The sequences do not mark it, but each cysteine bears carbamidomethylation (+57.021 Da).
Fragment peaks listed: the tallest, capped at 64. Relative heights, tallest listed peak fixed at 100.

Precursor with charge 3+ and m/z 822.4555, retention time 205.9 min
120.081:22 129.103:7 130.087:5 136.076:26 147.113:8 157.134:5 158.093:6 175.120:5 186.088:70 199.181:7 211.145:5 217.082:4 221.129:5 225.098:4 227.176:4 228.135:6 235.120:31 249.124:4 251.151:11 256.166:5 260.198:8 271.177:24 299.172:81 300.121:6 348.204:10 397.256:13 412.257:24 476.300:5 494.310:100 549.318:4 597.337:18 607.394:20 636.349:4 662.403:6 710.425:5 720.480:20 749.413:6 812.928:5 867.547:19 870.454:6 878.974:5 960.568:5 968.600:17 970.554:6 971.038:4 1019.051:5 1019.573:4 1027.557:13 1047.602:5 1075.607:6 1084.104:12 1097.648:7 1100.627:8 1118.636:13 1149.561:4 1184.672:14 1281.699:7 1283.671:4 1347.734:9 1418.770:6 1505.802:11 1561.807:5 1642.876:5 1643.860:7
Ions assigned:
147.11: y1
260.20: y2
397.26: y3
494.31: y4
607.39: y5
720.48: y6
867.55: y7
968.60: y8
1097.65: y9
549.32: y9 2+
1184.67: y10
1347.73: y11
1418.77: y12
1505.80: y13
1642.88: y14
1027.56: y18 2+
1084.10: y19 2+
186.09: b2
299.17: b3
412.26: b4
597.34: b6
710.43: b7
960.57: b9
1047.60: b10
1118.64: b11
1281.70: b12
129.10: y1-H2O
130.09: y1-NH3
476.30: y4-H2O
812.93: y14-H2O 2+
1019.05: y18-NH3 2+
1100.63: b11-H2O
158.09: a2
271.18: a3
199.18: int. LL-CO
211.15: int. LP
217.08: int. SE
221.13: int. TF-CO
225.10: int. HS
227.18: int. LL
228.14: int. LN
235.12: int. PH
249.12: int. TF
251.15: int. LH
348.20: int. LPH
120.08: imm F
136.08: imm Y
Best hit: [Carbamyl]-AALLNAILHSAYSETFLLPHLK
Match confidence: 0.99
Formula: C115H181N29O31; Theoretical neutral mass: 2464.3478 Da; Bond coverage: 19 of 21; Protein match: Nucleolar protein 11 (NOL11, Q9H8H0); Taxon: Homo sapiens; Precursor neutral mass: 2464.345 Da

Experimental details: The sample was obtained from Homo sapiens. The sample: run type: fraction series; strain: HEK293; material: cells; dose: 250 µg peptide; fraction: 05. Proteolysis was carried out with trypsin. MS2 fragmentation method: HCD.